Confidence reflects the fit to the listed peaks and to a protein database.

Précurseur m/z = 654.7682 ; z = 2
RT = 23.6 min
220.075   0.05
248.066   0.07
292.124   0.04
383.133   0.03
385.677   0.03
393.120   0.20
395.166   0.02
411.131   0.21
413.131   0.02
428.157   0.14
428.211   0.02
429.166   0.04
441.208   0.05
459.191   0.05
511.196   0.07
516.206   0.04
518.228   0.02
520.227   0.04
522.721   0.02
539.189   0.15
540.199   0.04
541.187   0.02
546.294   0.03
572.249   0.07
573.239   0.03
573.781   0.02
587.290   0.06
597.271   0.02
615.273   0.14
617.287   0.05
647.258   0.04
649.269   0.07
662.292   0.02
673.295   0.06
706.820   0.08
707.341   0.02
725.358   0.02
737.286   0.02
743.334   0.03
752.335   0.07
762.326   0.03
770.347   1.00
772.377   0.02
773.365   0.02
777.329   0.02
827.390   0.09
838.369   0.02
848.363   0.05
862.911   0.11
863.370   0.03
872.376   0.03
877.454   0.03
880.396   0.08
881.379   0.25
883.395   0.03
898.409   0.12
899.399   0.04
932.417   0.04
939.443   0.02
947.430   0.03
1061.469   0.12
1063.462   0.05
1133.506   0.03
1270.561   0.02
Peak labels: 441.21 -> y4; 572.25 -> y5; 673.30 -> y6; 770.35 -> y7; 385.68 -> y7 2+; 898.41 -> y8; 1061.47 -> y9; 248.07 -> b2; 411.13 -> b3; 539.19 -> b4; 737.29 -> b6; 752.34 -> y7-H2O; 880.40 -> y8-H2O; 881.38 -> y8-NH3; 522.72 -> y9-NH3 2+; 393.12 -> b3-H2O; 220.08 -> a2; 383.13 -> a3; 511.20 -> a4; 459.19 -> int. PTME; 516.21 -> int. PTMEG
Best match: C(+57.02)SYQPTMEGVH (confidence 99%)
PTMs: carbamidomethylation on C1
Chemical formula: C54H81N15O19S2
Theoretical neutral mass: 1307.5275 Da
Precursor mass error: -4.3 ppm
Matched intensity: 61%
Bond coverage: 6 of 10
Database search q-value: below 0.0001
Organism: Homo sapiens
Measured neutral mass: 1307.522 Da

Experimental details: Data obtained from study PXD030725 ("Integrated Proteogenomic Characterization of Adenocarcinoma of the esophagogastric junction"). The analysed material came from Homo sapiens. Enzyme: trypsin. Instrument: autoflex.